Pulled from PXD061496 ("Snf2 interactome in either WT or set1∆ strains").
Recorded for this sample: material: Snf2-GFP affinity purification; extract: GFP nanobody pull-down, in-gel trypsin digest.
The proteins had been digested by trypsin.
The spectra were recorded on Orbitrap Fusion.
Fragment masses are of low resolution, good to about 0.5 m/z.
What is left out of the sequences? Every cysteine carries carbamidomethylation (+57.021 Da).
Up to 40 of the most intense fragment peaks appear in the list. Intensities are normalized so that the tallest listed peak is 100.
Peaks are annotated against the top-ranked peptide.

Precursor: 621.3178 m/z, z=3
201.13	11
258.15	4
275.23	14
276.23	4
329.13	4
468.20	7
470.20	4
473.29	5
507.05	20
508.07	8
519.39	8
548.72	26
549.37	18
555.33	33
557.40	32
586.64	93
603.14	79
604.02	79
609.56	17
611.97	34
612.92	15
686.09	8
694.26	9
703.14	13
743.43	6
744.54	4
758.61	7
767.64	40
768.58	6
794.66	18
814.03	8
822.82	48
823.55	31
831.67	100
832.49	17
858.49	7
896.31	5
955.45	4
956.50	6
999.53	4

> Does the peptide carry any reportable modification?
No modifications to list.

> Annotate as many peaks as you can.
275.23,y2
703.14,y12^2
767.64,y13^2
831.67,y14^2
896.31,y15^2
201.13,b2
329.13,b3
794.66,b14^2
858.49,b15^2
258.15,y2-NH3
758.61,y13-H2O^2
694.26,y12-H2O^2 or y12-NH3^2

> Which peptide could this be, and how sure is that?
{"AEQEDIIEKTESVDKK": "99%"}

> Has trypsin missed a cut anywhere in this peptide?
The enzyme failed to cut after K9 and K15, giving a count of 2.

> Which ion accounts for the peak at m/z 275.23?
m/z 275.23 represents y2, namely the last 2 residues (KK), charge 1+.